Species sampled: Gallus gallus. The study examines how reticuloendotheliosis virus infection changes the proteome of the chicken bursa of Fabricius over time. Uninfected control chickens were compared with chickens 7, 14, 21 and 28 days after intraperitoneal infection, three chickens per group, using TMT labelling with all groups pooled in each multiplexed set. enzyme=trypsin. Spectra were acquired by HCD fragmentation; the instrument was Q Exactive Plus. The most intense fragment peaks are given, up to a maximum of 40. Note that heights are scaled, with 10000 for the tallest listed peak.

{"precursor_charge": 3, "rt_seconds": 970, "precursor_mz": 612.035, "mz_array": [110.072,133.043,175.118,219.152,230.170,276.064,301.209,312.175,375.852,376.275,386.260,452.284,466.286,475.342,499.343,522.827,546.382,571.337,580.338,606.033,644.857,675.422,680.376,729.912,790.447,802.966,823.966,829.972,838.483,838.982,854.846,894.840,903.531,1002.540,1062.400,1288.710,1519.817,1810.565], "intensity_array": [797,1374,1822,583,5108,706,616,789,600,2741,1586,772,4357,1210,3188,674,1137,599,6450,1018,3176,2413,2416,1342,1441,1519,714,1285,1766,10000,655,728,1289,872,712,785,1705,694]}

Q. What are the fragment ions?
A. [(376.275, "y1"), (475.342, "y2"), (546.382, "y3"), (675.422, "y4"), (790.447, "y5"), (903.531, "y6"), (301.209, "b1"), (466.286, "b5^2+"), (522.827, "b6^2+"), (580.338, "b7^2+"), (1288.710, "b8"), (644.857, "b8^2+"), (680.376, "b9^2+"), (729.912, "b10^2+"), (571.337, "b7-H2O^2+"), (606.033, "p-H2O^3+"), (230.170, "cleaved tag")]

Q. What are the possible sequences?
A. [+229.1629]-ASK[+229.1629]GEIDEAVK[+229.1629]
Estimated confidence: high

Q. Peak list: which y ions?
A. y1, y2, y3, y4, y5 and y6.

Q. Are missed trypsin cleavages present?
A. n = 1; after K3.

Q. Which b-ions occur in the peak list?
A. b1, b5, b6, b7, b8, b9 and b10.